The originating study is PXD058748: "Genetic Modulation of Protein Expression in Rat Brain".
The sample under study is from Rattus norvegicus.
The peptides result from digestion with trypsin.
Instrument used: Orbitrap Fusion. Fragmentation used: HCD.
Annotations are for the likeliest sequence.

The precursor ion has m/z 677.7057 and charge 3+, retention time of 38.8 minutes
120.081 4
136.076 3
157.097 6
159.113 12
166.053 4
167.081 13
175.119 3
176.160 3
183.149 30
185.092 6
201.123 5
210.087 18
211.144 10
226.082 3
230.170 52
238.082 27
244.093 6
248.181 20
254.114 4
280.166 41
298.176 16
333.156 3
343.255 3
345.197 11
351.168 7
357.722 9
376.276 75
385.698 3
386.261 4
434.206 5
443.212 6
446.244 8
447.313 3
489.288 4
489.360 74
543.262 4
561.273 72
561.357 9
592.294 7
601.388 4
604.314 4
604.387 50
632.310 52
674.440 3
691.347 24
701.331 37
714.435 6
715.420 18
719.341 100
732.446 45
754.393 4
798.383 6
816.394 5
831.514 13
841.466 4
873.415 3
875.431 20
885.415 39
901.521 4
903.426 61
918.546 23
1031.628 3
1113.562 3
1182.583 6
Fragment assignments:
  376.276 y1
  489.360 y2
  604.387 y3
  732.446 y4
  831.514 y5
  918.546 y6
  1031.628 y7
  345.197 b1
  446.244 b2
  561.273 b3
  632.310 b4
  719.341 b5
  816.394 b6
  903.426 b7
  1113.562 b9
  714.435 y4-H2O
  715.420 y4-NH3
  357.722 y4-H2O^2
  901.521 y6-NH3
  543.262 b3-H2O
  701.331 b5-H2O
  798.383 b6-H2O
  885.415 b7-H2O
  1182.583 b10-H2O
  604.314 a4
  691.347 a5
  875.431 a7
  157.097 internal SP-CO
  167.081 internal SP-H2O
  183.149 internal PL-CO
  185.092 internal SP
  201.123 internal LS
  211.144 internal PL
  244.093 internal QD
  280.166 internal SPL-H2O
  298.176 internal SPL
  230.170 tag ion
Shortlist:
1. (tmt)-DTDASPSPLSVQDLK(tmt) (99%)
Molecular formula: C82[13C]8H149N19[15N]2O31; Calculated monoisotopic mass: 2030.0937 Da; Precursor mass error: +0.8 ppm; Share of listed intensity explained: 85%; Cleavages seen: 14 of 14; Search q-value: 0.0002; From protein: SURP and G-patch domain-containing protein 1 (Sugp1, Q68FU8); Protein's organism: Rattus norvegicus; Observed mass: 2030.095 Da